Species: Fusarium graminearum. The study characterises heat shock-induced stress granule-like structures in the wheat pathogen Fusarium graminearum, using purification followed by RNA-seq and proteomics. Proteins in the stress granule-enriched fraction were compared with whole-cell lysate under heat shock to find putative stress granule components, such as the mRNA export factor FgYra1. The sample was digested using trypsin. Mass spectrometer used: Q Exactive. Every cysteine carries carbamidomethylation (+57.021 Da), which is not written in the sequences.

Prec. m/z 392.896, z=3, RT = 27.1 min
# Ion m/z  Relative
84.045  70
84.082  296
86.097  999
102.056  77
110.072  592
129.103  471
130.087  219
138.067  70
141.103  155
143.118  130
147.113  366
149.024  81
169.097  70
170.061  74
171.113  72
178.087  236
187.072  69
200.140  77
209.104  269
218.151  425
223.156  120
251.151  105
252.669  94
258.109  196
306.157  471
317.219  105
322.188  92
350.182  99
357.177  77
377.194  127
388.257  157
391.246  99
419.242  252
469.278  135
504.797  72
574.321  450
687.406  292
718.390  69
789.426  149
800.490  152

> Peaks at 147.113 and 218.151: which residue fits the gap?
Gap of 71.038 observed, consistent with residue mass 71.037 for alanine (A).

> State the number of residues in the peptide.
12 residues.

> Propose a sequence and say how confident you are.
APAHILGEAVAK (confidence 0.99)

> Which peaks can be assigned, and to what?
84.045 Imm-E-H2O
84.082 Imm-K-NH3
86.097 Imm-L/I
102.056 Imm-E
110.072 Imm-H
129.103 y1-H2O
130.087 y1-NH3
141.103 a2
143.118 internal LG-CO
147.113 y1
169.097 b2
171.113 internal LG
187.072 internal GE
200.140 y2-H2O
209.104 internal AH
218.151 y2
223.156 internal HI-CO
251.151 internal HI
258.109 internal GEA
306.157 internal PAH
317.219 y3
322.188 internal AHI
357.177 internal GEAV
377.194 b4
388.257 y4
419.242 internal PAHI
469.278 y9++
504.797 y10++
574.321 y6
687.406 y7
789.426 b8
800.490 y8

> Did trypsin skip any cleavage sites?
No missed sites.

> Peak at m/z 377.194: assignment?
m/z 377.194 is identified as b4, representing the first 4 residues (APAH), charge 1+.

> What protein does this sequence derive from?
Uncharacterized protein (FUG_LOCUS55250, A0A4U9F6T2, Gibberella zeae), residues 221 to 232.